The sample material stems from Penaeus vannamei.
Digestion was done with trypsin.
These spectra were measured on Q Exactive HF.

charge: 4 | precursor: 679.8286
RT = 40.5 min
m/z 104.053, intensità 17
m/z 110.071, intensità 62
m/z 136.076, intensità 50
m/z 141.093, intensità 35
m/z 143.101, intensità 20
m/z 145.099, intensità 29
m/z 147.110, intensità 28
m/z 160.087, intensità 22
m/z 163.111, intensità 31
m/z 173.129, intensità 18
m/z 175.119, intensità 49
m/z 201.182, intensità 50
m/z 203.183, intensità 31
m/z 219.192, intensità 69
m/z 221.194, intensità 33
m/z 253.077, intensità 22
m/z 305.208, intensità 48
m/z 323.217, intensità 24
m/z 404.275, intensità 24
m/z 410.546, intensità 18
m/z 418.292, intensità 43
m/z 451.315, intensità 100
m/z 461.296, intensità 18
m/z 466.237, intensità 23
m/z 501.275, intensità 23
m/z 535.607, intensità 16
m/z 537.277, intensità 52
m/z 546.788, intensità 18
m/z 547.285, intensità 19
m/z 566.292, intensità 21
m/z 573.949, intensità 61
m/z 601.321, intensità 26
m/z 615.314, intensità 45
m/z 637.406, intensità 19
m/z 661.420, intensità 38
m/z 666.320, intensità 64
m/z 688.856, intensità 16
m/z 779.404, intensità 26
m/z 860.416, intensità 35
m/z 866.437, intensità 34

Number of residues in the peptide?
Peptide length = 20 residues.

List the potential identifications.
[iTRAQ8plex]-VGIHEHDHFLDDMSLEAYQR
Estimated probability: 0.99

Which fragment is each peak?
y1+ +R 175.12; y3+ +YQ 466.24; y4+ +A 537.28; y5+ +E 666.32; y6+ +L 779.40; y7+ +S 866.44; b1+ +[iTRAQ8plex]-V 404.28; b2+ +G 461.30; b7++ 546.79; b8++ +H 615.31; b8+++ 410.55; b9++ +F 688.86; b11+++ +LD 535.61; b12++ +D 860.42; b12+++ 573.95; imm M 104.05; imm H 110.07; imm Y 136.08; b7++ 13C 547.29

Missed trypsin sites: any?
No.